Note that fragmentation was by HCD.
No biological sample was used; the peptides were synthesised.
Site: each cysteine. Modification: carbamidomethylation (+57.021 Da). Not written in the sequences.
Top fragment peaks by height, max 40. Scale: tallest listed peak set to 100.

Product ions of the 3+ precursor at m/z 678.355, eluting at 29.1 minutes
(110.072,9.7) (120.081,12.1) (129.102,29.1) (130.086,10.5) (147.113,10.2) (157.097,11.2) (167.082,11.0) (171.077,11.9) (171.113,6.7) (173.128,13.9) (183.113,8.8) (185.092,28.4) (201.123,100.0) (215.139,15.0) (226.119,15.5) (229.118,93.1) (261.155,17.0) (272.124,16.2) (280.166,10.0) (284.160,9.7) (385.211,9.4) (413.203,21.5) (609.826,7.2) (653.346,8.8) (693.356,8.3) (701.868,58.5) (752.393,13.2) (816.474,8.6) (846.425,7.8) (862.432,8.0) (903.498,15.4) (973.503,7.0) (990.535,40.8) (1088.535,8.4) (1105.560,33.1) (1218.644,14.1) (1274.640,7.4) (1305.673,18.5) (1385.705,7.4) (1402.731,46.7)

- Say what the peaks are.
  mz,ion
147.113,y1 +K
261.155,y2 +N
816.474,y7
903.498,y8 +S
990.535,y9 +S
1105.560,y10 +D
1218.644,y11 +L
609.826,y11++
1305.673,y12 +S
653.346,y12++
1402.731,y13 +P
701.868,y13++
752.393,y14++ +T
846.425,y16++ +ST
229.118,b2 +VE
129.102,y1-H2O
130.086,y1-NH3
973.503,y9-NH3
1088.535,y10-NH3
1385.705,y13-NH3
693.356,y13-NH3++
201.123,a2
157.097,PS-CO internal
167.082,PS-H2O internal
171.113,GI internal
185.092,PS internal
413.203,PSLD internal

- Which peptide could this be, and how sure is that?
  VEISTTPSLDSSTQRGINK, confident

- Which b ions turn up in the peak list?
  b2.

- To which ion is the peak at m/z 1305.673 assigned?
  m/z 1305.673 is identified as y12, representing the last 12 residues (SLDSSTQRGINK), charge 1+.